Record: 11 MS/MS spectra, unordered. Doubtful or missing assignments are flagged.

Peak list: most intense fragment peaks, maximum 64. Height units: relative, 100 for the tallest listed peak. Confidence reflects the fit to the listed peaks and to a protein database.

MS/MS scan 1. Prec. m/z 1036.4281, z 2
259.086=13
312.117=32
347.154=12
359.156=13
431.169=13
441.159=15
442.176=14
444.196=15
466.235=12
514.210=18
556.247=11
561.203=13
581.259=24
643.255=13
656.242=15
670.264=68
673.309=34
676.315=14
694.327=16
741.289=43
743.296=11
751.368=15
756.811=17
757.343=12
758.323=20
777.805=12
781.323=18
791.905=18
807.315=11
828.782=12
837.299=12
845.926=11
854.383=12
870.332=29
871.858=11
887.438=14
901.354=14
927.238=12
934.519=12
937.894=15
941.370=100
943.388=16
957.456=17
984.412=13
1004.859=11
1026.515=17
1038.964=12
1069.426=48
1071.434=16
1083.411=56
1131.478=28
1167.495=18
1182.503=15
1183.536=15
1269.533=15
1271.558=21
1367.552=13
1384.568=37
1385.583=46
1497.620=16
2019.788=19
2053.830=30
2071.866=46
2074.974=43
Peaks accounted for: 466.235 y3; 581.259 y4; 741.289 y5; 870.332 y6; 941.370 y7; 1069.426 y8; 1182.503 y9; 1269.533 y10; 1384.568 y11; 756.811 y12++; 871.858 y14++; 1131.478 b10; 1367.552 y11-NH3; 312.117 b3-H2O; 441.159 b4-H2O; 670.264 b6-H2O; 431.169 int. AEET; 1385.583 y11 isotope
Proposed peptide: EAEETQN[Deamidated]SLQAEC[Carbamidomethyl]DQYR
Reliability: 0.99
Mods: deamidation on N7 and carbamidomethylation on C13; Formula: C82H126N24O37S

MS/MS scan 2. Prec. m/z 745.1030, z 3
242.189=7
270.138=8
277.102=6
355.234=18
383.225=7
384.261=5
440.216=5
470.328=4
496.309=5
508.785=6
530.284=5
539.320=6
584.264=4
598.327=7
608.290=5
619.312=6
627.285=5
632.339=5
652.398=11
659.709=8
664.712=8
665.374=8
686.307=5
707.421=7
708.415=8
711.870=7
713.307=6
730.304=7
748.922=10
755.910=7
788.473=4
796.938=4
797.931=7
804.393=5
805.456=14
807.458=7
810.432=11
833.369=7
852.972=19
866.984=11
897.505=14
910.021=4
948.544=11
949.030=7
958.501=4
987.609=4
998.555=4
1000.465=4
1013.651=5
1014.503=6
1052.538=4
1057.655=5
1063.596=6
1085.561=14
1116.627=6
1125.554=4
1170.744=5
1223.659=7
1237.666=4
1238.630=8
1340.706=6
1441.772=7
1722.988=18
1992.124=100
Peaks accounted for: none made
Proposed peptide: none found

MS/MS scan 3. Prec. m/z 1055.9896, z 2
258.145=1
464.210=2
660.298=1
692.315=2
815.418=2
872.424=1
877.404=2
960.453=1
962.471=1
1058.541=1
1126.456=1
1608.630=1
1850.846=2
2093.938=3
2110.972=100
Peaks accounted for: 815.418 y7; 872.424 y8; 1850.846 y16; 1126.456 b9; 258.145 y2-H2O; 2110.972 prec
Proposed peptide: M[Oxidation]LYYGE[Dehydrated]NQELGPEEIAEK
Reliability: 0.20
Other contenders: M[Oxidation]LYYGENQE[Dehydrated]LGPEEIAEK [0.20]; something unlisted [0.60]

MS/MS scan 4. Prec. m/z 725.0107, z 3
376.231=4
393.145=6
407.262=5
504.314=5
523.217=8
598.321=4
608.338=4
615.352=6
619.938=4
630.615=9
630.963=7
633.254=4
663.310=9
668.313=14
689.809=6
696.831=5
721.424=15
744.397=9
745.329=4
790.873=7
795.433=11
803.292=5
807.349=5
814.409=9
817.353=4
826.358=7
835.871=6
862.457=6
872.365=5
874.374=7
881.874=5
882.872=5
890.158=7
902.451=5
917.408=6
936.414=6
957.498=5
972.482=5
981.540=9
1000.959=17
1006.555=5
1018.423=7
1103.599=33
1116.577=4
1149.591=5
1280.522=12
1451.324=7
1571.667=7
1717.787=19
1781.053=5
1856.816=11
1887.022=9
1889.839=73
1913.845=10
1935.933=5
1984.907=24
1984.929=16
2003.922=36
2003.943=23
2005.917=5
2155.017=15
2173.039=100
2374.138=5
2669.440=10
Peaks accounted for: 407.262 y3; 504.314 y4; 795.433 y7; 981.540 y9; 790.873 y14++; 1717.787 y15; 1889.839 y17; 630.615 y17+++; 668.313 y18+++; 803.292 b8; 523.217 b10++; 689.809 b13++; 1913.845 b18; 936.414 y17-H2O++; 1984.907 y18-H2O; 393.145 b8-H2O++; 826.358 b16-H2O++; 2173.039 prec
Proposed peptide: AVIGDHGDEIFSVFGSPFLK with a calcium ion in place of two protons (+37.947 Da); the site is not settled
Reliability: 0.90

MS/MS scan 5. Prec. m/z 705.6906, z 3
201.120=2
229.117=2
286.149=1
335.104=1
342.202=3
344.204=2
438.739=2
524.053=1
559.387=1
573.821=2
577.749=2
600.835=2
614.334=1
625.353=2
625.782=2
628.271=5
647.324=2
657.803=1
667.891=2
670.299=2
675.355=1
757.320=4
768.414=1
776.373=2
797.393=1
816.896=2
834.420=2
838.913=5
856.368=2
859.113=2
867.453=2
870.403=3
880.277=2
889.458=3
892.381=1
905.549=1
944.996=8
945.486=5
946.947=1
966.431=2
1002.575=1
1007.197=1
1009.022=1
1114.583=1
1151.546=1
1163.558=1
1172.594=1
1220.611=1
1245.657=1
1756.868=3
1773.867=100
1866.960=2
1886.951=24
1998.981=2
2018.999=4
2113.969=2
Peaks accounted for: 628.271 y5; 757.320 y6; 870.403 y7; 838.913 y15++; 1773.867 y16; 1886.951 y17; 229.117 b2; 342.202 b3; 776.373 b7; 889.458 b8; 1245.657 b12; 1756.868 y16-NH3; 1998.981 y18-NH3; 1114.583 b11-H2O; 201.120 a2; 335.104 int. SC[Carbamidomethyl]S
Proposed peptide: VEIPSDLLVGSIIEFSC[Carbamidomethyl]SK + a sodium ion in place of a proton (+21.982 Da) (site open)
Reliability: 0.40
Other contenders: something unlisted [0.60]

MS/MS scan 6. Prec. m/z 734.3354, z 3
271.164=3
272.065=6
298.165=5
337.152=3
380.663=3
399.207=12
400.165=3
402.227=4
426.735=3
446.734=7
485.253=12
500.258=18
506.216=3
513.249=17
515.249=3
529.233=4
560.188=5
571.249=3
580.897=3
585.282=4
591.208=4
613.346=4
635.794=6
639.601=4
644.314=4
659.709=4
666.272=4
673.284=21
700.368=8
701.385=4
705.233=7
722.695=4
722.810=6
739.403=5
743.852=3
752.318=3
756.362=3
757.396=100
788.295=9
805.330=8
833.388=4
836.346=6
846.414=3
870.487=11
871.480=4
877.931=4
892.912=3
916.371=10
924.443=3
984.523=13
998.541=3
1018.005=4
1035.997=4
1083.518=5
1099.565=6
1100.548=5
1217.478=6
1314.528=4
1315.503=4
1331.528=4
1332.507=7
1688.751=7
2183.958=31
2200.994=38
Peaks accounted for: 399.207 y3; 500.258 y4; 613.346 y5; 700.368 y6; 757.396 y7; 870.487 y8; 984.523 y9; 1099.565 y10; 1688.751 y14; 272.065 b2; 400.165 b3; 513.249 b4; 673.284 b5; 788.295 b6; 916.371 b7; 1217.478 b9; 1331.528 b10; 666.272 b10++; 722.810 b11++; 298.165 y5-H2O++; 426.735 y8-H2O++; 756.362 y13-NH3++; 836.346 y14-NH3++; 892.912 y15-NH3++; 485.253 a4; 2200.994 prec
Proposed peptide: C[Carbamidomethyl]Q[Ammonia-loss]KIC[Carbamidomethyl]DQWDNLGSLTHSR
Reliability: 0.45
Other contenders: C[Carbamidomethyl]QKIC[Carbamidomethyl]DQ[Ammonia-loss]WDNLGSLTHSR [0.25]; something unlisted [0.30]

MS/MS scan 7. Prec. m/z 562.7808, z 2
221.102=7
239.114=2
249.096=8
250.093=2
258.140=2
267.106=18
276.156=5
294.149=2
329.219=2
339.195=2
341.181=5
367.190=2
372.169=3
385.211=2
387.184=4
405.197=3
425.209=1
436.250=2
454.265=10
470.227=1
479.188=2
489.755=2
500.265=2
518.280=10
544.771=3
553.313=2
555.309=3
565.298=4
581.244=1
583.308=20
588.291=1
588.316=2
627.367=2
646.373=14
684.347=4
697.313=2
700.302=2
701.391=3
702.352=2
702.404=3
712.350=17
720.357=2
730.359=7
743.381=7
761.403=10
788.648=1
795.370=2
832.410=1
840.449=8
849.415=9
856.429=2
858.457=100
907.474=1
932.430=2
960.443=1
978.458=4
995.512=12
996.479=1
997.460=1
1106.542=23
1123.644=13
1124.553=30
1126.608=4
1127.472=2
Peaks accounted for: 276.156 y2; 405.197 y3; 518.280 y4; 646.373 y5; 761.403 y6; 858.457 y7; 995.512 y8; 267.106 b2; 479.188 b4; 720.357 b6; 849.415 b7; 425.209 b7++; 978.458 b8; 387.184 y3-H2O; 500.265 y4-H2O; 743.381 y6-H2O; 840.449 y7-H2O; 489.755 y8-NH3++; 249.096 b2-H2O; 702.352 b6-H2O; 960.443 b8-H2O; 239.114 a2; 1124.553 prec; 341.181 int. PDK; 454.265 int. PDKL; 583.308 int. PDKLE; 712.350 int. PDKLEE
Proposed peptide: EHPDKLEEK
Reliability: 0.99
Mods: none; Formula: C48H77N13O18

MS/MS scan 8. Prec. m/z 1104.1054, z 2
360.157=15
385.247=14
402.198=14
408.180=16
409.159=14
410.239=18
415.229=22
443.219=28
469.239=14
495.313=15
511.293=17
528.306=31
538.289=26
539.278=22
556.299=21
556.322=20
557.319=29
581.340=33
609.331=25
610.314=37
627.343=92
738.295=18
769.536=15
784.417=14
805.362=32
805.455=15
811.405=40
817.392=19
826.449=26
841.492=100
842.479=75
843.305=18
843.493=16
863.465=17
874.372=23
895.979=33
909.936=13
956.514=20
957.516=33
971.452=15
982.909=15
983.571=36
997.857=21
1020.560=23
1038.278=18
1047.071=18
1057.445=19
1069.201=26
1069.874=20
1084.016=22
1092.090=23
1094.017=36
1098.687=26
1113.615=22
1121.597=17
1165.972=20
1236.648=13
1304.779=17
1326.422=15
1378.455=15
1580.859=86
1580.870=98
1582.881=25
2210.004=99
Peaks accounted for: 841.492 y7; 956.514 y8; 1580.870 y14; 826.449 y15++; 1047.071 y19++; 443.219 b4; 556.299 b5; 627.343 b6; 538.289 b5-H2O; 539.278 b5-NH3; 609.331 b6-H2O; 610.314 b6-NH3; 1121.597 b11-NH3; 415.229 a4
Proposed peptide: NQSLLAPLSVDIDPTIQQVR
Reliability: 0.85
Other contenders: something unlisted [0.15]
Mods: none; Formula: C96H163N27O32

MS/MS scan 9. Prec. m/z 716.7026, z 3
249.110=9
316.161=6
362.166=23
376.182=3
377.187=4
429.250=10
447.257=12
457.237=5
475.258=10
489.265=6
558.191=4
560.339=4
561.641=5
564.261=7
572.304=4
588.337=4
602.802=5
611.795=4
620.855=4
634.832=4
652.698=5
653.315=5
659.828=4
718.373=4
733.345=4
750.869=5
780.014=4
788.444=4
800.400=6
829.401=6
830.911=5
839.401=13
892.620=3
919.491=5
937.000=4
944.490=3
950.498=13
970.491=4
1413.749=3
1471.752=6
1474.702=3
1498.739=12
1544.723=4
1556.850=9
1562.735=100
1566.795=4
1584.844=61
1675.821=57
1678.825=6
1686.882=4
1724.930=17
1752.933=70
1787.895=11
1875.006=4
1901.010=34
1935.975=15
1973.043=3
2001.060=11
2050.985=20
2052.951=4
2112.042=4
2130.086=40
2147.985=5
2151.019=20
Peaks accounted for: 249.110 y2; 564.261 y5; 653.315 b6; 800.400 b7; 1471.752 b13; 1584.844 b14; 1752.933 b16; 950.498 b17++; 2001.060 b18; 1556.850 a14; 1724.930 a16; 1973.043 a18; 429.250 int. LPAF
Proposed peptide: LSSLHDFKPELFGLPAFTE
Reliability: 0.35
Other contenders: something unlisted [0.65]

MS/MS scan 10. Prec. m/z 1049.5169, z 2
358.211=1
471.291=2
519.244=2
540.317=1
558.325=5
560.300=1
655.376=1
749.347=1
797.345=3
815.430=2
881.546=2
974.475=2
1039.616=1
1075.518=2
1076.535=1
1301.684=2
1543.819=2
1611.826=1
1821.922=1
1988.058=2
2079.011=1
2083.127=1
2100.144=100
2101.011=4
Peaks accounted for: 560.300 y5; 974.475 y9; 1075.518 y10; 1301.684 y12; 1821.922 y16; 519.244 b4; 797.345 b6; 655.376 y6-H2O
Proposed peptide: EFLEN[Deamidated]YLLTDEGLEAVNK
Reliability: 0.85
Other contenders: something unlisted [0.15]
Mods: deamidation on N5; Formula: C94H144N20O34

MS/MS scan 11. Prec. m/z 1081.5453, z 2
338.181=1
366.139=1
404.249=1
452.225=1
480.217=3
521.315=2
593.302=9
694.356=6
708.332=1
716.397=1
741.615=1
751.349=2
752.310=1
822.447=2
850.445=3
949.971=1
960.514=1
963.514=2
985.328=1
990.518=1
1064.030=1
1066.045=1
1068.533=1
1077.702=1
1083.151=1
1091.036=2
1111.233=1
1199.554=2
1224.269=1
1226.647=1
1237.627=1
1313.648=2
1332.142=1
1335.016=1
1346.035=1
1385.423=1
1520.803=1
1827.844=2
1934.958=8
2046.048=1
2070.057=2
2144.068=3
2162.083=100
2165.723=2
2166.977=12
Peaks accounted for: 404.249 y4; 1068.533 y10; 1199.554 y11; 1934.958 y18; 480.217 b4; 593.302 b5; 694.356 b6; 850.445 b8; 963.514 b9; 1827.844 b17-H2O; 452.225 a4; 822.447 a8; 2162.083 prec
Proposed peptide: NLHN[Deamidated]ITGVLMTDSDFVSAVK
Reliability: 0.80
Other contenders: N[Deamidated]LHNITGVLMTDSDFVSAVK [0.10]

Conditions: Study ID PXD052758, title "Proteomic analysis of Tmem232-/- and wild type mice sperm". The sample analysed here came from Mus musculus. The protease used was trypsin. The instrument in this experiment was timsTOF Pro. Where isotope peaks gave a fragment's charge, it was converted to its singly charged m/z.